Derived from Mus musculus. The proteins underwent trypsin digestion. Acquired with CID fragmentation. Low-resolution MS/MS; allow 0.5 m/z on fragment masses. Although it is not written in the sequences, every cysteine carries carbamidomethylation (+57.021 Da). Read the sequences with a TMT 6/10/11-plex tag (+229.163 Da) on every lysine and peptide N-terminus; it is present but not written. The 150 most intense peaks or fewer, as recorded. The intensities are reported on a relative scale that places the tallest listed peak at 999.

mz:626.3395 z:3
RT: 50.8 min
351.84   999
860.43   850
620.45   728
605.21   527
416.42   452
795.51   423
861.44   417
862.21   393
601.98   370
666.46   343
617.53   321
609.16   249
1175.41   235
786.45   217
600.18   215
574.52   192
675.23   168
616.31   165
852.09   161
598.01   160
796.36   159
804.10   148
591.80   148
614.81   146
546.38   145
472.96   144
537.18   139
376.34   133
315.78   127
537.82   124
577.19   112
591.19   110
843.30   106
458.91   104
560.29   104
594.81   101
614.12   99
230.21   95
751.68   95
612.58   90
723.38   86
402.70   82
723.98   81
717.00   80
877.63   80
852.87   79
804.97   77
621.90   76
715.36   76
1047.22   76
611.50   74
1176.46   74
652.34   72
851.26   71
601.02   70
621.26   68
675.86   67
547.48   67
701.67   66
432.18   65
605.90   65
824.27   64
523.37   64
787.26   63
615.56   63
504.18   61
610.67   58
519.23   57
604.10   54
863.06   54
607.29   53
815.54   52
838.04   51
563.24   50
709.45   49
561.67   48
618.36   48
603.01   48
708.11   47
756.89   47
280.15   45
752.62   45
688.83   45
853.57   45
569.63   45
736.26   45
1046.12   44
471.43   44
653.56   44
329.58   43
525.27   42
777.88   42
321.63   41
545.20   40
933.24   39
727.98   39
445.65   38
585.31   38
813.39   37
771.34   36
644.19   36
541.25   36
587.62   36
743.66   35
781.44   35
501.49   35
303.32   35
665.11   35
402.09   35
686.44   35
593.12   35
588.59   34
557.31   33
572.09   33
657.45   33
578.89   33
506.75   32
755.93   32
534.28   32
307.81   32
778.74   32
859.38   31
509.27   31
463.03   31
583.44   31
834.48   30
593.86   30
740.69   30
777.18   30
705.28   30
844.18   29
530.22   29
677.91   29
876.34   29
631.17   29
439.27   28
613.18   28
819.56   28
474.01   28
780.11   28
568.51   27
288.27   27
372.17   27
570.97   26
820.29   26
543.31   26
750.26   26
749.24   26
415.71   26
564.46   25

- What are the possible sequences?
  KDELEEENGSLR (99%)

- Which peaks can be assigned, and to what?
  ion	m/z
y_4	432.18
y_5	546.38
y_6	675.23
y_7	804.10
y_7++	402.70
y_8	933.24
y_10	1175.41
b_2++	351.84
b_3++	416.42
b_4++	472.96
b_5++	537.18
b_6++	601.98
b_7++	666.46
b_8++	723.38
b_9++	751.68
b_10++	795.51
b_11++	852.09
b_10-H2O++	786.45
parent-H2O+++	620.45
y_5 M+1	547.48
y_7 M+1	804.97
y_10 M+1	1176.46

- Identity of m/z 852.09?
  The ion at m/z 852.09 is b_11++, corresponding to the first 11 residues (KDELEEENGSL), charge 2+.